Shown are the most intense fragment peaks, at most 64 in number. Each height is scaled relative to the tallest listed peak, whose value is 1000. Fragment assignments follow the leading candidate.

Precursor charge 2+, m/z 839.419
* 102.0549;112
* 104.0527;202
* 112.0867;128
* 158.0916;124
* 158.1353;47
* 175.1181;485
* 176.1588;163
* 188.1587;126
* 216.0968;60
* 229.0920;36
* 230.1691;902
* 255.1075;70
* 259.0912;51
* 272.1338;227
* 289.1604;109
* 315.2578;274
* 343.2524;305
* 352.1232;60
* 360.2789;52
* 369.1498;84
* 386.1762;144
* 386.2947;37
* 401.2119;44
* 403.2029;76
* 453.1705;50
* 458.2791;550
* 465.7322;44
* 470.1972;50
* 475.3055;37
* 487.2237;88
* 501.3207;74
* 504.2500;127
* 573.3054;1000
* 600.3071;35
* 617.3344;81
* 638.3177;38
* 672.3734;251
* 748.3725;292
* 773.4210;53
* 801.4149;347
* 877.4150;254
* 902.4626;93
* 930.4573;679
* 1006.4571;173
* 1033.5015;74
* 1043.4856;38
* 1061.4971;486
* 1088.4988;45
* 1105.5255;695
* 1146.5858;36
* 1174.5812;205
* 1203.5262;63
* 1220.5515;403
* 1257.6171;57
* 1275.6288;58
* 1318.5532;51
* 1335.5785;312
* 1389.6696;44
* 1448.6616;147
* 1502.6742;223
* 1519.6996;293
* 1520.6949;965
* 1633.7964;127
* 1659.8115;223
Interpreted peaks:
y1: 175.1181
y2: 289.1604
y3: 403.2029
y4: 504.2500
y5: 617.3344
y6: 748.3725
y7: 877.4150
y8: 1006.4571
y9: 1105.5255
y10: 1220.5515
y11: 1335.5785
b1: 343.2524
b2: 458.2791
b3: 573.3054
b4: 672.3734
b5: 801.4149
b6: 930.4573
b7: 1061.4971
b8: 1174.5812
b9: 1275.6288
b10: 1389.6696
y1-NH3: 158.0916
y2-NH3: 272.1338
y3-NH3: 386.1762
y4-NH3: 487.2237
y5-NH3: 600.3071
y9-NH3: 1088.4988
y10-NH3: 1203.5262
y11-NH3: 1318.5532
b7-H2O: 1043.4856
b9-H2O: 1257.6171
a1: 315.2578
a5: 773.4210
a6: 902.4626
a7: 1033.5015
a8: 1146.5858
int. TN: 216.0968
int. NN: 229.0920
int. EE: 259.0912
imm. E: 102.0549
imm. M: 104.0527
imm. R-NH3: 112.0867
cleaved tag: 230.1691
Interpretation: [+229.1629]-LDDVEEMLTNNR
P(correct): 99%
Mods: a TMT 6/10/11-plex tag on the N-terminus
Calculated mass: 1676.8242 Da
Bonds covered: 11 of 11
From protein: Complex I-49kD (NEMVEDRAFT_v1g110807, A7SAD2)
Protein positions: 204-215
Taxon: Nematostella vectensis
Neutral mass: 1676.823 Da
Stretches of unproven order: none

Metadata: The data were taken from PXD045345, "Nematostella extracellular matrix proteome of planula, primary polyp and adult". In terms of species, the sample is from Nematostella vectensis. Sample details: material: decellularized mesoglea (extracellular matrix). Digestion of the proteins employed trypsin. Instrument of acquisition: Q Exactive.